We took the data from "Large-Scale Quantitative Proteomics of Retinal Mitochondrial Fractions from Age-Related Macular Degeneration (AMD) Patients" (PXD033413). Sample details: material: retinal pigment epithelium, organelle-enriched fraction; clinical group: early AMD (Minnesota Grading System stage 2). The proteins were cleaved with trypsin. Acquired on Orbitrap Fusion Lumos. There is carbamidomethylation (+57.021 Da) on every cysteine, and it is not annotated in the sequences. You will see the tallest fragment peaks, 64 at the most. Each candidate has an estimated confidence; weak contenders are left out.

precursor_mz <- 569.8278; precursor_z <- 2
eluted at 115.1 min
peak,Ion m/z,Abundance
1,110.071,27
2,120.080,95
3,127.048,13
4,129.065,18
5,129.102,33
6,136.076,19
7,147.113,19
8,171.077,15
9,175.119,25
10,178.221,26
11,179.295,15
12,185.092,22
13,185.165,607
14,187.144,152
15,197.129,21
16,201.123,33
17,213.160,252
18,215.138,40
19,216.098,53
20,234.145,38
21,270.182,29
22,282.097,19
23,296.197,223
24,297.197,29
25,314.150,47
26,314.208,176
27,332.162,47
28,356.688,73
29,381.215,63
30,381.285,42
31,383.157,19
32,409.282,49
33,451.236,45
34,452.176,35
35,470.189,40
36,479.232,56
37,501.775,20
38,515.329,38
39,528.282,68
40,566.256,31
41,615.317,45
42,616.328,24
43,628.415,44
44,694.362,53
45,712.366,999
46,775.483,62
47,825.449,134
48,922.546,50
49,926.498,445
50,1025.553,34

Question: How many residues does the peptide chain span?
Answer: 10 residues in total.

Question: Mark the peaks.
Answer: 147.113 is y1 +K, 234.145 is y2 +S, 381.215 is y3 +F, 528.282 is y4 +F, 615.317 is y5 +S, 712.366 is y6 +P, 356.688 is y6(2+), 825.449 is y7 +I, 926.498 is y8 +T, 213.160 is b2 +LV, 314.208 is b3 +T, 129.102 is y1-H2O, 694.362 is y6-H2O, 296.197 is b3-H2O, 409.282 is b4-H2O, 185.165 is a2, 185.092 is PS internal, 187.144 is TI-CO internal, 197.129 is TI-H2O internal, 201.123 is VT internal, 215.138 is TI internal, 314.150 is PSF-H2O internal, 332.162 is PSF internal, 479.232 is PSFF internal, 566.256 is PSFFS internal, 120.080 is imm F

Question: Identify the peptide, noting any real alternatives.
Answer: LVTIPSFFSK
Certainty: almost certain, 99%

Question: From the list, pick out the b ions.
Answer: b2 and b3.

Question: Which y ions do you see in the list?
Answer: y1, y2, y3, y4, y5, y6, y7 and y8.